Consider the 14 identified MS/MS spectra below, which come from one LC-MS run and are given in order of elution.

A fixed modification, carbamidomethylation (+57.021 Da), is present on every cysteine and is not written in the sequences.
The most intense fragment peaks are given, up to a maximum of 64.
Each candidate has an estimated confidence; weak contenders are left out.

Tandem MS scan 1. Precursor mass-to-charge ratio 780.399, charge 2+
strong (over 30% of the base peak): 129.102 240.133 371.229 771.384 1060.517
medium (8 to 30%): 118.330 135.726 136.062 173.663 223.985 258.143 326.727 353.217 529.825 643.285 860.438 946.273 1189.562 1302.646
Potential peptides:
  EKLEAEAAAATQAEK [high]
Formula: C65H110N18O26
Theoretical neutral mass: 1558.7839 Da
Bond coverage: 5 of 14
Protein: Uncharacterized abhydrolase domain-containing protein DDB_G0269086 (DDB_G0269086, Q55EQ3)
Observed mass: 1558.783 Da
Interpreted peaks: y1-18 129.102 | b2-18 240.133 | y11 1060.517 | b3 371.229 | b7 771.384 | y12 1189.562 | b3-18 353.217 | b2 258.143 | y9 860.438 | y13 1302.646

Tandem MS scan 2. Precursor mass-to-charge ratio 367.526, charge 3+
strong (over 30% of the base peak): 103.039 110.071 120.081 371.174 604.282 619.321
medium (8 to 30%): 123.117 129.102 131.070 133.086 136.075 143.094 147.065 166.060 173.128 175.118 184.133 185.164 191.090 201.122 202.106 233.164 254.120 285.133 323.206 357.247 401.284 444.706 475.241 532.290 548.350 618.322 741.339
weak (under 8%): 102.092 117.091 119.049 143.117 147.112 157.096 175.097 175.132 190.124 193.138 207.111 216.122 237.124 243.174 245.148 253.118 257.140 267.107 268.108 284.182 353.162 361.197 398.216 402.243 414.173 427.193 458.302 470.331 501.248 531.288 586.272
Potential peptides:
  VLFHENWR [very high]
Formula: C52H73N15O12
Theoretical neutral mass: 1099.5563 Da
Bond coverage: 7 of 7
Protein: eIF-2-alpha kinase activator GCN1 (gcn1, Q54WR2)
Observed mass: 1099.556 Da
Interpreted peaks: y5^2+ 371.174 | y4 604.282 | imm(F) 120.081 | imm(H) 110.071 | y6^2+ 444.706 | y5 741.339 | a2 185.164 | y1 175.118 | y3 475.241 | y7^2+ 501.248 | int. LFH 398.216 | y4-18 586.272 | y2 361.197 | int. FHE 414.173

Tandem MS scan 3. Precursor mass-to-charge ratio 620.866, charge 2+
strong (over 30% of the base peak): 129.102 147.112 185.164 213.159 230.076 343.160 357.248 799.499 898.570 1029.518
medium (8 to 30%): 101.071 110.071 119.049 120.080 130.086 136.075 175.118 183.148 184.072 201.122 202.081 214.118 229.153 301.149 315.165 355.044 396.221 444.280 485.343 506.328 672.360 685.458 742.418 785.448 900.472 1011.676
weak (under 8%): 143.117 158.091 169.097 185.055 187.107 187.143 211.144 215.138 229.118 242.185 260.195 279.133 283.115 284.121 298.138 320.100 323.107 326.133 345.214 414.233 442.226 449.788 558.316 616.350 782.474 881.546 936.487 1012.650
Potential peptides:
  NDIVNSLKPIK [very high]
Formula: C55H97N15O17
Theoretical neutral mass: 1239.7187 Da
Bond coverage: 8 of 10
Protein: Uncharacterized protein (DDB_G0273247, Q557C7)
Observed mass: 1239.717 Da
Interpreted peaks: b2 230.076 | b3 343.160 | y8 898.570 | y3 357.248 | y7 799.499 | y1-18 129.102 | y1 147.112 | a2 202.081 | a3 315.165 | y6 685.458 | y1-17 130.086 | y4 485.343 | int. PI-28 183.148 | int. SL 201.122 | y9^2+ 506.328 | int. VN 214.118 | int. VNS 301.149 | y2 260.195 | int. PI 211.144 | b4 442.226 | b3-17 326.133 | y8^2+ 449.788 | int. DI 229.118 | y2-18 242.185 | y7-17 782.474 | y8-17 881.546 | a4 414.233
Apparently also in the isolation window: VIEDLNNPSLK (2+, m/z 621.34): b2 213.159 | y4 444.280 | y6 672.360 | y7 785.448 | y8 900.472 | y9 1029.518

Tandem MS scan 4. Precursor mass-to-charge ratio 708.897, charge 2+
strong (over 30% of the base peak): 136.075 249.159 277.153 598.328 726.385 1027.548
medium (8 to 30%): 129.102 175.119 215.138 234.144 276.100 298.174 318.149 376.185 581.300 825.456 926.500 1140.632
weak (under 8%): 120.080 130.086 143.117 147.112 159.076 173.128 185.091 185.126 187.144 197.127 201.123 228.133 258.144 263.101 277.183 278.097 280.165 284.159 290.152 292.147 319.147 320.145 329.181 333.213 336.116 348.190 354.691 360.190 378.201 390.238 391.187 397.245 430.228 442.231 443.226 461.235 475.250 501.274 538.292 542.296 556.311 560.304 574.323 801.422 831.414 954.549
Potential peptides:
  IYITTVQPPTQR [very high]
Formula: C64H105N17O19
Theoretical neutral mass: 1415.7773 Da
Bond coverage: 8 of 11
Protein: Alpha amylase domain-containing protein (gtr2, Q75JH8)
Observed mass: 1415.779 Da
Interpreted peaks: y5 598.328 | b2 277.153 | a2 249.159 | y9 1027.548 | y6 726.385 | imm(Y) 136.075 | y7 825.456 | y10 1140.632 | y8 926.500 | y1 175.119 | y5-17 581.300 | int. IT 215.138 | b3 390.238 | int. TV 201.123 | int. TV-28 173.128 | y4 501.274 | int. VQ 228.133 | int. YIT-18 360.190 | int. YIT 378.201 | int. IT-18 197.127 | b5-18 574.323 | int. TTVQ 430.228 | y6-18^2+ 354.691 | int. TVQ 329.181 | int. IT-28 187.144

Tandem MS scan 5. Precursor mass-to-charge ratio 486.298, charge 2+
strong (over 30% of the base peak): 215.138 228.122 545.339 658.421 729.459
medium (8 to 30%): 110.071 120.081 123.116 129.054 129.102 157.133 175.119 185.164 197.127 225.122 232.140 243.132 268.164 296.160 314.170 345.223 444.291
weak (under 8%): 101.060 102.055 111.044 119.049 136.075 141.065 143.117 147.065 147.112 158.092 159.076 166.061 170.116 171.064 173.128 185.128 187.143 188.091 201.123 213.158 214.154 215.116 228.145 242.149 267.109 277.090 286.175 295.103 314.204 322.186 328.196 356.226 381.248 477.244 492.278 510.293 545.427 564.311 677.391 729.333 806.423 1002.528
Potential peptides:
  ELAITVIGR [very high]
Formula: C43H78N12O13
Theoretical neutral mass: 970.5811 Da
Bond coverage: 7 of 8
Protein: Serine/threonine-protein kinase tor (tor, Q86C65)
Observed mass: 970.581 Da
Interpreted peaks: y5 545.339 | a2 215.138 | y7 729.459 | y6 658.421 | b2 243.132 | y4 444.291 | y3 345.223 | int. LA-28 157.133 | b3 314.170 | y1 175.119 | y2 232.140 | b2-18 225.122 | int. VI-28 185.164 | b3-18 296.160 | int. TV 201.123 | y3-17 328.196 | int. TV-28 173.128 | int. LA 185.128 | b5-18 510.293 | y2-17 215.116 | a3 286.175 | a1 102.055 | y1-17 158.092 | int. ITV 314.204 | int. VI 213.158 | y7-18^2+ 356.226

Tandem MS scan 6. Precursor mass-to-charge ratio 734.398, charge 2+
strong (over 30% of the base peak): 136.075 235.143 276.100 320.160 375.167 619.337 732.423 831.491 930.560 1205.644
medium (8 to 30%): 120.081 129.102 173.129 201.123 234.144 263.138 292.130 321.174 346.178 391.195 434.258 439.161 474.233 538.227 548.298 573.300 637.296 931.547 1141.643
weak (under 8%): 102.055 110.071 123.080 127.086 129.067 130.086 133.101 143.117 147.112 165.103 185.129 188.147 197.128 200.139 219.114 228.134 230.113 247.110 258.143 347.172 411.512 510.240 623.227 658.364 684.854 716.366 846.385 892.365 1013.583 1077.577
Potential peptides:
  VYGAM(+15.99)VVIANLSSK [very high]
Formula: C65H110N16O20S
Theoretical neutral mass: 1466.7803 Da
Bond coverage: 13 of 13
Protein: Actin-binding protein F (abpF, Q54ET6)
Observed mass: 1466.781 Da
Interpreted peaks: imm(Y) 136.075 | y8 831.491 | a2 235.143 | y7 732.423 | y6 619.337 | y9 930.560 | b3 320.160 | int. GAM(+15.99) 276.100 | y12 1205.644 | int. GAM(+15.99)V 375.167 | y12-64 1141.643 | b2 263.138 | y1-18 129.102 | b5-64 474.233 | y5 548.298 | b5 538.227 | b6-64 573.300 | y3 321.174 | y4 434.258 | b6 637.296 | y2 234.144 | int. M(+15.99)VV 346.178 | int. YGA 292.130 | int. YGAM(+15.99) 439.161 | b4 391.195 | int. LS 201.123 | int. LS-28 173.129 | y10 1077.577 | y13^2+ 684.854 | int. IA 185.129 | y1 147.112 | int. M(+15.99)V-28 219.114 | int. NL-28 200.139 | int. M(+15.99)V 247.110 | int. NL 228.134 | y1-17 130.086

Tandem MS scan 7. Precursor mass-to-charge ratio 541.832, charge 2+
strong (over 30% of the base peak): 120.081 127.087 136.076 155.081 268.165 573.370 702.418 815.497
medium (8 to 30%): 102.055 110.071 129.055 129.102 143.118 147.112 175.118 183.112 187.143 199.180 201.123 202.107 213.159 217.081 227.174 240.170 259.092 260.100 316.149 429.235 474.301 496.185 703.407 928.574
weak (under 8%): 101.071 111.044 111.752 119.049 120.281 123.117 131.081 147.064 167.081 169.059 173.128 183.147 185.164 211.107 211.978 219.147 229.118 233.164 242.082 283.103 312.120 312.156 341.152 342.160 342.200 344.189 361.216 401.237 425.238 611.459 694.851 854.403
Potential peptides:
  GPILEVIVSR [very high]
Formula: C49H87N13O14
Theoretical neutral mass: 1081.6495 Da
Bond coverage: 7 of 9
Protein: Activating signal cointegrator 1 complex subunit 3 (ascc3, Q54G57)
Observed mass: 1081.649 Da
Interpreted peaks: y7 815.497 | b2 155.081 | y6 702.418 | a2 127.087 | y5 573.370 | b3 268.165 | y4 474.301 | y1 175.118 | imm(E) 102.055 | int. VI 213.159 | a3 240.170 | y8 928.574 | int. IL-28 199.180 | int. EV-28 201.123 | int. IL 227.174 | int. VI-28 185.164 | int. LEV 342.200 | y3 361.216 | int. EV-18 211.107 | int. EV 229.118 | y3-17 344.189

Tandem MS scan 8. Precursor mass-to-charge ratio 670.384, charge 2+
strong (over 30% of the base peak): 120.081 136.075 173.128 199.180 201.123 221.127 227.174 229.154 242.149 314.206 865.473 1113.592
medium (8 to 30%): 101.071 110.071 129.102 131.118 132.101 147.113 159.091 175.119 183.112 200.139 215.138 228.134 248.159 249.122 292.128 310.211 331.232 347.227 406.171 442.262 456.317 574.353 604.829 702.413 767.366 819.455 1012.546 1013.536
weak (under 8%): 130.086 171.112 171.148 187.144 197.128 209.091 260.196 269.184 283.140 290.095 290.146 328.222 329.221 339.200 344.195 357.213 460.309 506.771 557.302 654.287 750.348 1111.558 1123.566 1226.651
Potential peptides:
  ILTFYQNIVTK [very high]
Formula: C64H102N14O17
Theoretical neutral mass: 1338.7547 Da
Bond coverage: 9 of 10
Protein: eIF-2-alpha kinase activator GCN1 (gcn1, Q54WR2)
Observed mass: 1338.753 Da
Interpreted peaks: a2 199.180 | int. VT 201.123 | b2 227.174 | y7 865.473 | y9 1113.592 | int. TF-28 221.127 | imm(F) 120.081 | int. IVT 314.206 | int. VT-28 173.128 | imm(Y) 136.075 | y1-18 129.102 | y2 248.159 | y8 1012.546 | y6 702.413 | y1 147.113 | y3 347.227 | int. TF 249.122 | int. NI 228.134 | imm(Q) 101.071 | int. VT-18 183.112 | b3-18 310.211 | y5 574.353 | int. NI-28 200.139 | int. YQN 406.171 | int. LT 215.138 | int. YQ 292.128 | y10-18^2+ 604.829 | y1-17 130.086 | b3 328.222 | y8^2+ 506.771 | int. LT-18 197.128 | int. LT-28 187.144 | y4 460.309 | y9^2+ 557.302 | y3-18 329.221

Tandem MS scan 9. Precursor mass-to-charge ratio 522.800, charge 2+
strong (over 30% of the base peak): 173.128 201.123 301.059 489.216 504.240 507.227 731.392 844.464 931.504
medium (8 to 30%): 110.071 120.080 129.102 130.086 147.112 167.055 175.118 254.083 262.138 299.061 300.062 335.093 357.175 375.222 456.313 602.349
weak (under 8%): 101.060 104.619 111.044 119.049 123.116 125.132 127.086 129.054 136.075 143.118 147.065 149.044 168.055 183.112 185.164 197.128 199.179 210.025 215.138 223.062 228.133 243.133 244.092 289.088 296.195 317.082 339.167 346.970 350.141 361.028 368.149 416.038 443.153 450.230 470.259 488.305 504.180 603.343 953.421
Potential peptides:
  LSIENLLDK [very high]
Formula: C46H81N11O16
Theoretical neutral mass: 1043.5863 Da
Bond coverage: 8 of 8
Protein: Nucleoprotein TPR/MLP1-2 domain-containing protein (DDB_G0288073, Q54JG6)
Observed mass: 1043.585 Da
Interpreted peaks: a2 173.128 | y8 931.504 | y6 731.392 | b2 201.123 | y7 844.464 | y5 602.349 | int. IEN 357.175 | y1 147.112 | y1-18 129.102 | y2 262.138 | y3 375.222 | y1-17 130.086 | y4 488.305 | b2-18 183.112 | int. IENL 470.259 | b3-18 296.195 | int. IEN-18 339.167

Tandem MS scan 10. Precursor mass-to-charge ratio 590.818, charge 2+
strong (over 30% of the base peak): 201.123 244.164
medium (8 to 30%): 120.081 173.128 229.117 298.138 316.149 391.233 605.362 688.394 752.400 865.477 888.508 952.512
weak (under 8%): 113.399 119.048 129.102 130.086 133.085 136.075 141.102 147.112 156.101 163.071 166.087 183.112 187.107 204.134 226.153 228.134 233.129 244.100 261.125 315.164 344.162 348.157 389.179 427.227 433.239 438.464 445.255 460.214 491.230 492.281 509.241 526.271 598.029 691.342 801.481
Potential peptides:
  DLSIM(+15.99)LTFPK [very high]
Formula: C54H89N11O16S
Theoretical neutral mass: 1179.6209 Da
Bond coverage: 8 of 9
Protein: EGF-like domain-containing protein (DDB_G0270488, Q55E77)
Observed mass: 1179.621 Da
Interpreted peaks: a2 201.123 | y2 244.164 | b2 229.117 | y6 752.400 | y8-64 888.508 | y8 952.512 | y3 391.233 | b3-18 298.138 | imm(F) 120.081 | b3 316.149 | y7 865.477 | y5 605.362 | y1-18 129.102 | y1 147.112 | y4 492.281 | int. IM(+15.99) 261.125 | y7-64 801.481 | y2-18 226.153 | int. SIM(+15.99) 348.157 | y1-17 130.086 | y7^2+ 433.239 | int. M(+15.99)LTF 509.241 | int. IM(+15.99)-28 233.129

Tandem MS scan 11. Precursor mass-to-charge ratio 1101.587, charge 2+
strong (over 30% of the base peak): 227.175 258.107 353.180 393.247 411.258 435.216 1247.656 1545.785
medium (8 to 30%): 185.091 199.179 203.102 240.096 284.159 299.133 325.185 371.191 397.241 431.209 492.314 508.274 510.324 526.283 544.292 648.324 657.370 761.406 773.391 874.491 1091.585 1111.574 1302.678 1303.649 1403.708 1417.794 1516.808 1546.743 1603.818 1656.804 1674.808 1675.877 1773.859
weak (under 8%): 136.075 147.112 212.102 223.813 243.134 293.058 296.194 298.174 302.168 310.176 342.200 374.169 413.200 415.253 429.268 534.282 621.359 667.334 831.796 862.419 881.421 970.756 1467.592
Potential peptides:
  LITTVEPNSPFEILNVNSSK [very high]
Formula: C98H160N24O33
Theoretical neutral mass: 2201.1580 Da
Bond coverage: 11 of 19
Protein: Actin-binding protein F (abpF, Q54ET6)
Observed mass: 2201.159 Da
Interpreted peaks: y14 1545.785 | y11 1247.656 | b4-18 411.258 | b2 227.175 | y4 435.216 | int. TTV-18 284.159 | y7 761.406 | a2 199.179 | y14^2+ 773.391 | b5-18 510.324 | int. TTVE 431.209 | int. SP 185.091 | y6 648.324 | y15 1674.808 | y8 874.491 | int. PNS 299.133 | y15-18 1656.804 | y16 1773.859 | b6 657.370 | int. TT 203.102 | y5 534.282 | int. ITTV 415.253 | int. PN 212.102 | y1 147.112 | int. TTV 302.168 | int. PFE 374.169 | b4 429.268

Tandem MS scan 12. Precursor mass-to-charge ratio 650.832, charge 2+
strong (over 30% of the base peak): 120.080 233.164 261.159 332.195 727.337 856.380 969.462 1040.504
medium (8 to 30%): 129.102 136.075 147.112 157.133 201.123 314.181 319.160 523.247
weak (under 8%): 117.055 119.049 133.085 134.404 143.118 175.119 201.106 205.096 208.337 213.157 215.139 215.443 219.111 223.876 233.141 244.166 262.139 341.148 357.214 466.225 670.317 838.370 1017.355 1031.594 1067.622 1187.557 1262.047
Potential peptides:
  LFAIEGFGFGDK [very high]
Formula: C63H89N13O17
Theoretical neutral mass: 1299.6499 Da
Bond coverage: 11 of 11
Protein: Seven transmembrane domain protein (DDB_G0286487, Q54LQ7)
Observed mass: 1299.649 Da
Interpreted peaks: a2 233.164 | imm(F) 120.080 | b2 261.159 | y10 1040.504 | y8 856.380 | y7 727.337 | b3 332.195 | y9 969.462 | y5 523.247 | y3 319.160 | y1 147.112 | y1-18 129.102 | y6 670.317 | y8-18 838.370 | y11 1187.557 | y4 466.225 | int. GF 205.096 | y2 262.139 | int. FA 219.111

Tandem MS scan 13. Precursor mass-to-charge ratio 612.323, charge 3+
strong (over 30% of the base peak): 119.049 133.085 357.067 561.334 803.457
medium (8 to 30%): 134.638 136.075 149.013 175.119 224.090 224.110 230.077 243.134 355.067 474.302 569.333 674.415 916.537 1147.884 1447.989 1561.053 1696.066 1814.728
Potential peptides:
  DNYEQLGVLELSSVLR [high]
Formula: C80H131N21O28
Theoretical neutral mass: 1833.9472 Da
Bond coverage: 7 of 15
Protein: Sacsin/Nov domain-containing protein (DDB_G0268848, Q55EK6)
Observed mass: 1833.947 Da
Interpreted peaks: y5 561.334 | y7 803.457 | y8 916.537 | b2 230.077 | y4 474.302 | y1 175.119 | imm(Y) 136.075 | y6 674.415 | int. LE 243.134

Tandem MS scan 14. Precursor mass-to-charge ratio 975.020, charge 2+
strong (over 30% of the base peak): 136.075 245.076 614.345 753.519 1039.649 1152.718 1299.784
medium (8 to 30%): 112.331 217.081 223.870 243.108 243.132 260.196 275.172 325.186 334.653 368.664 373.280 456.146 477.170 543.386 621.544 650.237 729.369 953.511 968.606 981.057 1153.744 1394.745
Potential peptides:
  DEYNQFIATNPIGIILK [very high]
Formula: C90H141N21O27
Theoretical neutral mass: 1948.0306 Da
Bond coverage: 9 of 16
Protein: Nucleoprotein TPR/MLP1-2 domain-containing protein (DDB_G0288073, Q54JG6)
Observed mass: 1948.025 Da
Interpreted peaks: y10 1039.649 | y11 1152.718 | b2 245.076 | y7 753.519 | y12 1299.784 | imm(Y) 136.075 | int. NPI 325.186 | b5 650.237 | int. NQ 243.108 | y3 373.280 | y2 260.196 | a2 217.081 | y9 968.606 | y5 543.386

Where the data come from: The study's record names Dictyostelium discoideum and Salmonella enterica subsp. enterica serovar Typhimurium str. 14028S. Experimental condition: fraction: gel slice 2. Proteins were cut into peptides with trypsin. MS/MS on Q Exactive, fragmentation by HCD.